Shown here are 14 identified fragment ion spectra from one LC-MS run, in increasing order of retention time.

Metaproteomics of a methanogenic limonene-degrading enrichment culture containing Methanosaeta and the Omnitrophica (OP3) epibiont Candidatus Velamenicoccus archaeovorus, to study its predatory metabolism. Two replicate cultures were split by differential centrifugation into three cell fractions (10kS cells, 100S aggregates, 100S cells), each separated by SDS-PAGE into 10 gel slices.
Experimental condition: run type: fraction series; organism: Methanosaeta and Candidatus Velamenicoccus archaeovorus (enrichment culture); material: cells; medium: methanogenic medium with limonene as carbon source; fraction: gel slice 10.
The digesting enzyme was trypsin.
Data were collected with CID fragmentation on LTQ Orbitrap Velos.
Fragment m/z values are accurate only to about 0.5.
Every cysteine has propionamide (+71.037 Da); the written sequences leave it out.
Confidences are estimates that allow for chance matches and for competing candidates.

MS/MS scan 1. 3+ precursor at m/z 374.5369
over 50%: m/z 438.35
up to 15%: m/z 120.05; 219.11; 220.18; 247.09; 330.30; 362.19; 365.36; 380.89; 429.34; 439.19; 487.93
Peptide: FVDTAGRVEK (0.90)
Ions assigned:
219.11: a2
247.09: b2
362.19: b3
365.36: b7-H2O 2+
429.34: y8-H2O 2+
438.35: y8 2+
487.93: y9 2+

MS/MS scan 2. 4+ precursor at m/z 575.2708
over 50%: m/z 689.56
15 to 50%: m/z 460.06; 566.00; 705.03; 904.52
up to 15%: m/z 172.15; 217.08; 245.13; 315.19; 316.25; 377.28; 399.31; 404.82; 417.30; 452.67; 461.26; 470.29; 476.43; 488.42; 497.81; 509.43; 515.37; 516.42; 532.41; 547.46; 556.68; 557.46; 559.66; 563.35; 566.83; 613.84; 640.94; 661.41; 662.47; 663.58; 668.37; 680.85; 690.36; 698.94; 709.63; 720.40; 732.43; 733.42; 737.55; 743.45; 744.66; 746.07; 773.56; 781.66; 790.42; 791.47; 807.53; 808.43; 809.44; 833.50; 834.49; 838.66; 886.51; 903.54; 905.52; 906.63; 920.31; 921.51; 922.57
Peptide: SVGSEYNALPNAEEKQNYER (0.90)
Ions assigned:
460.06: b5 or y11 3+
640.94: y10 2+
689.56: y11 2+
705.03: y18 3+
720.40: b7-NH3
746.07: y12 2+
781.66: y13 2+
790.42: b8-H2O
791.47: b8-H2O iso1
808.43: b8
809.44: b8 iso1
904.52: b9-NH3
905.52: b9-NH3 iso1
921.51: b9
922.57: b9 iso1

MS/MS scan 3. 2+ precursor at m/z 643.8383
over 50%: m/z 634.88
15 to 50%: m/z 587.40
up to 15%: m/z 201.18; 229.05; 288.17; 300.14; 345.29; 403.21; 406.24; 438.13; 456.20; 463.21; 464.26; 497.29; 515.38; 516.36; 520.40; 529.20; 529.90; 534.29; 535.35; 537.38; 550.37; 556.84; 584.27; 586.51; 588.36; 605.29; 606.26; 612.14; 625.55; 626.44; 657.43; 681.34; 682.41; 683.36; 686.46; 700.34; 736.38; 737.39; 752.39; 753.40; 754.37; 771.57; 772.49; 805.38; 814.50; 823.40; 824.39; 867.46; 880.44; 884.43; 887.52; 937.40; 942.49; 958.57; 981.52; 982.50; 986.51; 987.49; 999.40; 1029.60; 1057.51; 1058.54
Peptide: QESQQVALDLR (0.99)
Ions assigned:
288.17: y2
403.21: y3
463.21: y8-H2O 2+ or y8-NH3 2+
515.38: y9 2+
516.36: y4
584.27: b5-NH3
587.40: y5
588.36: y5 iso1
634.88: parent-H2O 2+
683.36: b6-NH3
686.46: y6
754.37: b7-NH3
814.50: y7
867.46: b8-NH3
884.43: b8
981.52: b9-H2O
999.40: b9
1029.60: y9

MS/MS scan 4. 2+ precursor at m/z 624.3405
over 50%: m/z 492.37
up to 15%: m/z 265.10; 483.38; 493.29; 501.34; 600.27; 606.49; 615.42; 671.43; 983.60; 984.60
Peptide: YTPGGTAVVNLR (0.90)
Ions assigned:
265.10: b2
492.37: y10 2+
501.34: y4
615.42: parent-H2O 2+
671.43: y6
983.60: y10
984.60: y10 iso1

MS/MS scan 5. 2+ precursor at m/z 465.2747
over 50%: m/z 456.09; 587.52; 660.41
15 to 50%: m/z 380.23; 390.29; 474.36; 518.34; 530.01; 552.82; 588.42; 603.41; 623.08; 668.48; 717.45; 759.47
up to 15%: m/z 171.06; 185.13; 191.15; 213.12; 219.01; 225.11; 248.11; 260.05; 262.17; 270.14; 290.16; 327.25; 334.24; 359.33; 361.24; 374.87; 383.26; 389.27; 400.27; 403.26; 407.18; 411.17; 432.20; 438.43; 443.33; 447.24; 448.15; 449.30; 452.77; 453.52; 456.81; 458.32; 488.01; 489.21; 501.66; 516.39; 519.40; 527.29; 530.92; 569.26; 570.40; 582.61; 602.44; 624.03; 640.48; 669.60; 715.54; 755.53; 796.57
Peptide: GLVGEIVSR (0.99)
Ions assigned:
171.06: b2
262.17: y2
270.14: b3
327.25: b4
361.24: y3
380.23: y7 2+
456.09: parent-H2O 2+
474.36: y4
569.26: b6
570.40: b6 iso1
603.41: y5
640.48: a7
660.41: y6
668.48: b7
669.60: b7 iso1
755.53: b8
759.47: y7

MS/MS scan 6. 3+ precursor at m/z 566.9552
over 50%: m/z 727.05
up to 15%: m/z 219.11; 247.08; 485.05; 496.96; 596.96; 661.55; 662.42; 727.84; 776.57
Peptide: FVMEAEGGAIEVYRK (0.90)
Ions assigned:
219.11: a2
247.08: b2
485.05: y13 3+
596.96: y11 2+
661.55: y12 2+
727.05: y13 2+
776.57: y14 2+

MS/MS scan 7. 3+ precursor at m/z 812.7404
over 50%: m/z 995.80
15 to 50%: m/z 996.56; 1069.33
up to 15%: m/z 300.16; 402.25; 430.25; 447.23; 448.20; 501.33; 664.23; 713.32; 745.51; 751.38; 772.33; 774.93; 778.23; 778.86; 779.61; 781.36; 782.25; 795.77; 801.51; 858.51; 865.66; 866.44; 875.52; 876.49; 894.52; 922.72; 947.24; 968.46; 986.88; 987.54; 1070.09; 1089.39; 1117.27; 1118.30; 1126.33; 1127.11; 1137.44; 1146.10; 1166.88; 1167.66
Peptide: NANFPYPAPPKETDDYDKIIK (0.99)
Ions assigned:
447.23: b4
448.20: b4 iso1
751.38: y19 3+
781.36: y13 2+
865.66: y15 2+
947.24: y16 2+
995.80: y17 2+
1069.33: y18 2+ or b10
1126.33: y19 2+

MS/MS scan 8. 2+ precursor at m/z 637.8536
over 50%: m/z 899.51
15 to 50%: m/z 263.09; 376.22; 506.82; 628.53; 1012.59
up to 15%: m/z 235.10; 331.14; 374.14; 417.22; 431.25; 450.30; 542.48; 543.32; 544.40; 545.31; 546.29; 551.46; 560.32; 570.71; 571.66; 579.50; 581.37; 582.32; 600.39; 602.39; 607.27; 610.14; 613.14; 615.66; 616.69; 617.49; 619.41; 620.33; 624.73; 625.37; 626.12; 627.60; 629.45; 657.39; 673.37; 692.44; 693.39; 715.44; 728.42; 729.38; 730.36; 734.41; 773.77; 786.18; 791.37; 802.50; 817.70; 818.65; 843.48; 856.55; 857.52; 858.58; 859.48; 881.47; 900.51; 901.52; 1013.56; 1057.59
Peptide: VYLPELGEGVAK (0.99)
Ions assigned:
235.10: a2
263.09: b2
376.22: b3
450.30: y9 2+
506.82: y10 2+
560.32: y6
602.39: b5
628.53: parent-H2O 2+
673.37: y7
715.44: b6
899.51: y9
900.51: y9 iso1
1012.59: y10
1013.56: y10 iso1
1057.59: b10

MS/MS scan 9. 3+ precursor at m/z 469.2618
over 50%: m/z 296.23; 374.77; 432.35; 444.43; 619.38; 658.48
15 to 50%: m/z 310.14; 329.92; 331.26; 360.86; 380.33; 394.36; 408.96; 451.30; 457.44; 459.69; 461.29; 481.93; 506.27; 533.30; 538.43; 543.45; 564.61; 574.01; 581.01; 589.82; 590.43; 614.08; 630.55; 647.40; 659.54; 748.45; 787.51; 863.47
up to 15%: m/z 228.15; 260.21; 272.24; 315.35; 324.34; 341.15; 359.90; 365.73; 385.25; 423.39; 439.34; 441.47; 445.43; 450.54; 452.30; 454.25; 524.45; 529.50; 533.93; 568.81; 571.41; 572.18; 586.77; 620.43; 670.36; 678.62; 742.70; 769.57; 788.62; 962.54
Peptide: ARDYLEDVIALK (0.99)
Ions assigned:
228.15: b2
260.21: y2
272.24: y5 2+
329.92: y6 2+
331.26: y3
365.73: b6-H2O 2+
374.77: b6 2+
394.36: y7 2+
423.39: b7-H2O 2+
432.35: b7 2+
444.43: y4
445.43: y4 iso1
481.93: b8 2+
506.27: b4
529.50: b9-H2O 2+
538.43: b9 2+
543.45: y5
574.01: b10 2+
589.82: y10 2+
619.38: b5
620.43: b5 iso1
630.55: b11 2+
658.48: y6
659.54: y6 iso1
748.45: b6
787.51: y7
788.62: y7 iso1
863.47: b7
962.54: b8

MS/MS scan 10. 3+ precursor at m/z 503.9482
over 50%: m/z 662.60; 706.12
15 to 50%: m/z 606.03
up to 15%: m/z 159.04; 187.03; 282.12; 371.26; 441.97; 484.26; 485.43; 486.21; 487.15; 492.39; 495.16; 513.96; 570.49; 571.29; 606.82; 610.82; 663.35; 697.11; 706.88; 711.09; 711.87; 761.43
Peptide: VSLALGVFDKGFEK (0.90)
Ions assigned:
187.03: b2
282.12: b3-H2O
441.97: y12 3+
513.96: y9 2+
570.49: y10 2+
606.03: y11 2+
662.60: y12 2+
706.12: y13 2+

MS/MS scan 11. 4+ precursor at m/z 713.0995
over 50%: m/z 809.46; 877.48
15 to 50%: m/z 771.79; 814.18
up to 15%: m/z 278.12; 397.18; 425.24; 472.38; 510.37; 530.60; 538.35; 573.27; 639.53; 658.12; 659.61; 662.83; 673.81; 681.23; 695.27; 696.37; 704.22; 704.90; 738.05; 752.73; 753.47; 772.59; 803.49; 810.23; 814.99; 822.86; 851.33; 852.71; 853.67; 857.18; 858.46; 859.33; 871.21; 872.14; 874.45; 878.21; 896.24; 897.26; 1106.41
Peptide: GYGFITPESGKDVFVHYSAIQGEGYK (0.90)
Ions assigned:
397.18: a4
738.05: y20 3+
771.79: y21 3+
809.46: y22 3+
857.18: y15 2+
858.46: y23 3+
877.48: y24 3+

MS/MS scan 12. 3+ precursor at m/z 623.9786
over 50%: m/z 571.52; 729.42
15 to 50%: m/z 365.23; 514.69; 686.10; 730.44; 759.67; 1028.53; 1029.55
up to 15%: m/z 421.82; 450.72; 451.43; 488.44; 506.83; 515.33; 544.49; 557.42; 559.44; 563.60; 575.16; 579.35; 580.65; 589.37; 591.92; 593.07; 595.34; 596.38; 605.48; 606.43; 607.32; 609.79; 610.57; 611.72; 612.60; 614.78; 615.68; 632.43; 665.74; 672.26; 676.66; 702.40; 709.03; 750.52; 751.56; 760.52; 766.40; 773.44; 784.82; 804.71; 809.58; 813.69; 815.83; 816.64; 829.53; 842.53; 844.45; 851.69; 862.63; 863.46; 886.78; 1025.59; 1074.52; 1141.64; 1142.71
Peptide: NPIPFEMAQIPGPEMAK (0.90)
Ions assigned:
365.23: y7 2+
421.82: y8 2+
450.72: b8 2+
514.69: b9 2+
557.42: y5-H2O
571.52: b10 2+
632.43: y6
729.42: y7
730.44: y7 iso1
773.44: y14 2+
829.53: b7
842.53: y8
1028.53: b9
1029.55: b9 iso1
1141.64: b10
1142.71: b10 iso1

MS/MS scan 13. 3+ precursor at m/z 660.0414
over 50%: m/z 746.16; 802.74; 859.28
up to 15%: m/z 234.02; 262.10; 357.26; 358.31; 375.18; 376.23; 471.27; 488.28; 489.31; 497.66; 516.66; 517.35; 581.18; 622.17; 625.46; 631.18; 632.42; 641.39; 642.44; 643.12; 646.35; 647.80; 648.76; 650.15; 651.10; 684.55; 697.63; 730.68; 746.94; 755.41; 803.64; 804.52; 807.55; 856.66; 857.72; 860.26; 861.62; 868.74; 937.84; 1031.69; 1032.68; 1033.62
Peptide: NFLLPQNLAVIATDHALK (0.90)
Ions assigned:
234.02: a2
262.10: b2
375.18: b3
376.23: b3 iso1
488.28: b4
489.31: b4 iso1
622.17: y17 3+
647.80: b12 2+
746.16: y14 2+
802.74: y15 2+
859.28: y16 2+

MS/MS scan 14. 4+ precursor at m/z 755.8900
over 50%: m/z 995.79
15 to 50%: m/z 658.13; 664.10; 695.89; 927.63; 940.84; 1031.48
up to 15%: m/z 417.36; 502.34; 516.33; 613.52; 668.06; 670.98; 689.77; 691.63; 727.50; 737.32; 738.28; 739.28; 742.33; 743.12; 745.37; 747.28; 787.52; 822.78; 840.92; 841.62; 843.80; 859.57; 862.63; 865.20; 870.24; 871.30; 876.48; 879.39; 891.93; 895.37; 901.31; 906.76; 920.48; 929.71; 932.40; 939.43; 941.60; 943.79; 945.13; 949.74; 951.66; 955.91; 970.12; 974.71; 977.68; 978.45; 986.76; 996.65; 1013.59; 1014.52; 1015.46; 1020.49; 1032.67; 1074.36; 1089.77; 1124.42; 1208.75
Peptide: GIASVSMQTGVPVIFGVITADTMEQAIER (0.90)
Ions assigned:
417.36: y3
516.33: b11 2+
745.37: y6
840.92: y15 2+
876.48: y7
932.40: b10
995.79: y18 2+
1013.59: b11-H2O or b21-H2O 2+
1031.48: b11
1032.67: b11 iso1